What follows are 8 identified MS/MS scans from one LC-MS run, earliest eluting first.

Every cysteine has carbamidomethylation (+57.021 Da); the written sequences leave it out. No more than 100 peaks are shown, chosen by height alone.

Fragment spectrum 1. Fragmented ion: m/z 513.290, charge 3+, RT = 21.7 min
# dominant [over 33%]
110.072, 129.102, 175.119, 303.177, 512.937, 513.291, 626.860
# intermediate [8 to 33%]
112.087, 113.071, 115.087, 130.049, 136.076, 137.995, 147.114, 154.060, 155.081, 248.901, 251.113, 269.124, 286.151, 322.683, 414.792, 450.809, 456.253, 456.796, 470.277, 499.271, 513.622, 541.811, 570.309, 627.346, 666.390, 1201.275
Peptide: ERLGPLVEQGRQR
Posterior probability: 99%
Modified residues: none | Calculated mass: 1536.8485 Da | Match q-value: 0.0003
Peak identities: 112.087 immonium R-NH3; 155.081 internal-GP; 175.119 y1; 269.124 b2-NH3; 286.151 b2; 303.177 y2; 322.683 y5 2+; 456.253 b4; 470.277 y12 3+; 499.271 y4-NH3; 513.291 parent 3+; 513.622 parent 3+ isotope; 541.811 y9 2+; 570.309 y10 2+; 626.860 y11 2+; 666.390 b6

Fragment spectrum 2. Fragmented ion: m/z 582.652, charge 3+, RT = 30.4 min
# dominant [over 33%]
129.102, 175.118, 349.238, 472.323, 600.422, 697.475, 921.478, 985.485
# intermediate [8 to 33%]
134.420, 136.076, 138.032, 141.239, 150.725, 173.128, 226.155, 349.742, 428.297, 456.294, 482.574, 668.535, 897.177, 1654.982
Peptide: TVRVPM(+15.99)M(+15.99)SDPKAILR
Posterior probability: 90%
Modified residues: oxidation on M6 and oxidation on M7 | Calculated mass: 1744.9328 Da | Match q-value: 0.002
Peak identities: 173.128 a2; 175.118 y1; 226.155 internal-PK; 349.238 y6 2+; 349.742 y6 2+ isotope; 428.297 a4; 456.294 b4; 472.323 y4; 600.422 y5; 697.475 y6

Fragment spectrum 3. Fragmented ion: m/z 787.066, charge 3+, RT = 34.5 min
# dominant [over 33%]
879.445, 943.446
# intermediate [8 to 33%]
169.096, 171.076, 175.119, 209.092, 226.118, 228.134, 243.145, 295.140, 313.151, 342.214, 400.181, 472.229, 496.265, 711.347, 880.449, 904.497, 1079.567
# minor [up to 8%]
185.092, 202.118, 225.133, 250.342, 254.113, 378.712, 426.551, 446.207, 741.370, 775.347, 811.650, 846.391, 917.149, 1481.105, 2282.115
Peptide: NKVQLSFSPSQSLPASQTHM(+15.99)R
Posterior probability: 90%
Modified residues: oxidation on M20 | Calculated mass: 2358.1750 Da | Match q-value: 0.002
Peak identities: 175.119 y1; 225.133 b2-H2O; 226.118 b2-NH3; 243.145 b2; 295.140 internal-PSQ-H2O; 313.151 internal-PSQ; 342.214 b3; 400.181 internal-SPSQ; 472.229 y8 2+; 496.265 y4-CH4SO; 775.347 y6; 846.391 y7; 879.445 y8-CH4SO; 880.449 y8-CH4SO isotope; 904.497 b8; 943.446 y8; 1079.567 y10-CH4SO

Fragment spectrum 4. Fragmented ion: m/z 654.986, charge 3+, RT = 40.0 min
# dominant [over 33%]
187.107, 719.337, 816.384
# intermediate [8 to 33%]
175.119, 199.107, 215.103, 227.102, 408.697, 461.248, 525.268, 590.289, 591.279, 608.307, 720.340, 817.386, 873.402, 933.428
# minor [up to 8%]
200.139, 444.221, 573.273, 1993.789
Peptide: DVAKEFDQLTPEESQAR
Posterior probability: 90%
Modified residues: none | Calculated mass: 1961.9330 Da | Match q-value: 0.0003
Peak identities: 175.119 y1; 187.107 a2; 199.107 b4-NH3 2+; 200.139 internal-AK; 215.103 b2; 227.102 internal-PE; 408.697 y7 2+; 444.221 y4-NH3; 461.248 y4; 525.268 b5-H2O; 590.289 y5; 719.337 y6; 720.340 y6 isotope; 816.384 y7; 817.386 y7 isotope; 933.428 b8

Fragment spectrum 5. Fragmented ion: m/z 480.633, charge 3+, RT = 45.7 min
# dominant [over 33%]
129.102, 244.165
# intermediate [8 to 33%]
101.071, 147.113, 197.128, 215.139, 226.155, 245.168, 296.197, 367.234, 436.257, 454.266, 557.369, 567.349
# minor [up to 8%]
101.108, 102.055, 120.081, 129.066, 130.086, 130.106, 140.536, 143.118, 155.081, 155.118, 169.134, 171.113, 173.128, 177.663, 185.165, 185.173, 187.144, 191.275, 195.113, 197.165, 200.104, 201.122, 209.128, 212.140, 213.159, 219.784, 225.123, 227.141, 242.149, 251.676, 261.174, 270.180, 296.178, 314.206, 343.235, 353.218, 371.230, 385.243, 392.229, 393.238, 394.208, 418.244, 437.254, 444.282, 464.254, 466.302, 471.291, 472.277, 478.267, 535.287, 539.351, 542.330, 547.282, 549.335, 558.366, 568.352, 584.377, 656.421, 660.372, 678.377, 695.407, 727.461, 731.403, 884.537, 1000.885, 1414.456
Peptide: ELKTIQAVLTVPK
Posterior probability: 99%
Modified residues: none | Calculated mass: 1438.8759 Da | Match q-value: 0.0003
Peak identities: 101.071 immonium Q; 101.108 immonium K; 102.055 a1; 129.102 y1-H2O; 130.086 y1-NH3; 130.106 y1-H2O isotope; 143.118 internal-AV-CO; 147.113 y1; 169.134 internal-VP-CO; 171.113 internal-AV; 173.128 internal-TV-CO; 185.165 internal-VL-CO; 197.128 internal-VP; 200.104 internal-QA; 201.122 internal-TV; 213.159 internal-VL; 215.139 a2; 225.123 b2-H2O; 226.155 y2-H2O; 227.141 y2-NH3; 242.149 internal-IQ; 244.165 y2; 245.168 y2 isotope; 270.180 y5-H2O 2+; 296.197 internal-VLT-H2O; 314.206 internal-VLT; 343.235 y3; 353.218 b3-H2O; 371.230 b3; 385.243 internal-AVLT; 444.282 y4; 454.266 b4-H2O; 471.291 internal-KTIQ; 472.277 b4; 539.351 y5-H2O; 549.335 b10 2+; 557.369 y5; 567.349 b5-H2O; 568.352 b5-H2O isotope; 695.407 b6-H2O; 727.461 y7

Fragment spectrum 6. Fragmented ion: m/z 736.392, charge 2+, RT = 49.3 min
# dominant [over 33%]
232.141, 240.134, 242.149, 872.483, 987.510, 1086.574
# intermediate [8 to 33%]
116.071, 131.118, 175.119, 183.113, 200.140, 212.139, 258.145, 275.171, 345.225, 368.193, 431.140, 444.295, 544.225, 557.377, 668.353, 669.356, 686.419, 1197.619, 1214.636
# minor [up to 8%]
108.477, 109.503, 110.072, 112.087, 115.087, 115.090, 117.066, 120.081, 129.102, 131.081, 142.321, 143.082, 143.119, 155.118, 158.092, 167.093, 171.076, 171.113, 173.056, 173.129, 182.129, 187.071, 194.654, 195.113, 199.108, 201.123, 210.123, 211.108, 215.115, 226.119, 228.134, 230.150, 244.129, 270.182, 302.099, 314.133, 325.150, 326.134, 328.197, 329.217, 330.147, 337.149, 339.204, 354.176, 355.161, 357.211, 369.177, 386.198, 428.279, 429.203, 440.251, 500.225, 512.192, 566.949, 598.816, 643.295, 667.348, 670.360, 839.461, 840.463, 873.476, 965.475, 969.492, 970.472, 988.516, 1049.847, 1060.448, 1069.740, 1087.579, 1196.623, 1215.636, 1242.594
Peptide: GSIQVDGEELVIGR
Posterior probability: 99%
Modified residues: none | Calculated mass: 1470.7678 Da | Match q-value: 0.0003
Peak identities: 112.087 immonium R-NH3; 117.066 a2; 143.119 internal-IG-CO; 158.092 y1-NH3; 171.113 internal-IG; 173.056 internal-DG; 173.129 internal-SI-CO; 175.119 y1; 183.113 internal-SI-H2O; 187.071 internal-GE; 200.140 internal-QV-CO; 201.123 internal-SI; 215.115 y2-NH3; 228.134 internal-QV; 230.150 a3; 232.141 y2; 240.134 b3-H2O; 242.149 internal-IQ; 258.145 b3; 270.182 internal-VIG; 302.099 internal-DGE; 328.197 y3-NH3; 345.225 y3; 368.193 b4-H2O; 369.177 b4-NH3; 431.140 internal-DGEE; 444.295 y4; 557.377 y5; 598.816 y11-H2O 2+; 686.419 y6; 872.483 y8; 969.492 y9-H2O; 987.510 y9; 988.516 y9 isotope; 1086.574 y10; 1087.579 y10 isotope; 1196.623 y11-H2O; 1197.619 y11-NH3; 1214.636 y11; 1215.636 y11 isotope

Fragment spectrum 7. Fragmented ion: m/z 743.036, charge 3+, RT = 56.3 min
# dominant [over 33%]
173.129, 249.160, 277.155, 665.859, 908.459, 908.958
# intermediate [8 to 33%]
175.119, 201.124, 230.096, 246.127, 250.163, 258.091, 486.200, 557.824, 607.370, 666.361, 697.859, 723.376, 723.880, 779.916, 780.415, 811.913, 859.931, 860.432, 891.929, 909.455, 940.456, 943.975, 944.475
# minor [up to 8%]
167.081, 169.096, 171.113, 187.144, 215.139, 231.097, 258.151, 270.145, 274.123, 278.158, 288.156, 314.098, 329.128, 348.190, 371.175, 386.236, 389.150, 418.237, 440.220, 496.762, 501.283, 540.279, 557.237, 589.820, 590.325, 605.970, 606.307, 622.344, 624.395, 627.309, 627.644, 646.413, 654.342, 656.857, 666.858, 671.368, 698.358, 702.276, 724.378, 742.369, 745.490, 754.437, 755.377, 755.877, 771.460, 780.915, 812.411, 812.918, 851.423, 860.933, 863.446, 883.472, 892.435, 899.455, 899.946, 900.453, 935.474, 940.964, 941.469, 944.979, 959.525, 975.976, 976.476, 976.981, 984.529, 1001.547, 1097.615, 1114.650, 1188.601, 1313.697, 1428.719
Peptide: YIAPCLDSELTEFPLRM(+15.99)R
Posterior probability: 99%
Modified residues: oxidation on M17 | Calculated mass: 2226.0813 Da | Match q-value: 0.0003
Peak identities: 175.119 y1; 249.160 a2; 250.163 a2 isotope; 277.155 b2; 278.158 b2 isotope; 329.128 internal-APC; 348.190 b3; 371.175 internal-PCL; 386.236 y6-CH4SO 2+; 389.150 internal-CLD; 418.237 y6 2+; 486.200 internal-PCLD; 557.824 y9-CH4SO 2+; 589.820 y9 2+; 590.325 y9 2+ isotope; 622.344 y10-CH4SO 2+; 624.395 y5-CH4SO; 627.309 y15 3+; 627.644 y15 3+ isotope; 654.342 y10 2+; 665.859 y11-CH4SO 2+; 666.361 y11-CH4SO 2+ isotope; 666.858 y11-CH4SO 2+ 2nd isotope; 671.368 y5-NH3; 697.859 y11 2+; 698.358 y11 2+ isotope; 702.276 internal-PCLDSE; 723.376 y12-CH4SO 2+; 723.880 y12-CH4SO 2+ isotope; 724.378 y12-CH4SO 2+ 2nd isotope; 755.377 y12 2+; 755.877 y12 2+ isotope; 771.460 y6-CH4SO; 779.916 y13-CH4SO 2+; 780.415 y13-CH4SO 2+ isotope; 780.915 y13-CH4SO 2+ 2nd isotope; 811.913 y13 2+; 812.411 y13 2+ isotope; 812.918 y13 2+ 2nd isotope; 859.931 y14-CH4SO 2+; 860.432 y14-CH4SO 2+ isotope; 860.933 y14-CH4SO 2+ 2nd isotope; 891.929 y14 2+; 892.435 y14 2+ isotope; 908.459 y15-CH4SO 2+; 908.958 y15-CH4SO 2+ isotope; 909.455 y15-CH4SO 2+ 2nd isotope; 940.456 y15 2+; 940.964 y15 2+ isotope; 941.469 y15 2+ 2nd isotope; 943.975 y16-CH4SO 2+; 944.475 y16-CH4SO 2+ isotope; 944.979 y16-CH4SO 2+ 2nd isotope; 975.976 y16 2+; 976.476 y16 2+ isotope; 976.981 y16 2+ 2nd isotope; 1001.547 y8-CH4SO

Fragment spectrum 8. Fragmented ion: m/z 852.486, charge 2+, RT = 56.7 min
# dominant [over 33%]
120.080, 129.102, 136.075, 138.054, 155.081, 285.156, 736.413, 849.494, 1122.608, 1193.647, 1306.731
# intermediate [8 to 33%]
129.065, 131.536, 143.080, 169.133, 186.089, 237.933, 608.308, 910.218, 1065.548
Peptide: VGQLLACLIGTQFRK
Posterior probability: 90%
Modified residues: only the fixed ones | Calculated mass: 1702.9552 Da | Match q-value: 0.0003
Peak identities: 120.080 immonium F; 129.102 a2; 186.089 internal-GQ; 285.156 b3; 736.413 y6; 849.494 y7; 1122.608 y9; 1193.647 y10; 1306.731 y11

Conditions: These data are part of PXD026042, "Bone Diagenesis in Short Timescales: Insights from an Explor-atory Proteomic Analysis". The sample was taken from Rattus rattus. Exploratory bottom-up proteomics of rat limb bones to see how post-mortem conditions affect bone protein decay over short forensic timescales. Whole carcasses and excised fleshed limbs were exposed on a plastic surface, and defleshed bones were buried in soil. Samples were retrieved at intervals over 28 weeks, with 0-week controls. Bone decalcified in 10% formic acid; the insoluble pellet was extracted with guanidine hydrochloride, buffer-exchanged, reduced, alkylated, trypsin-digested and C18-desalted; nanoLC-MS/MS on a Q Exactive Plus with a top-10 DDA method. Sample conditions: material: limb bone; extract: acid-insoluble guanidine hydrochloride extract. Proteolytic enzyme: trypsin.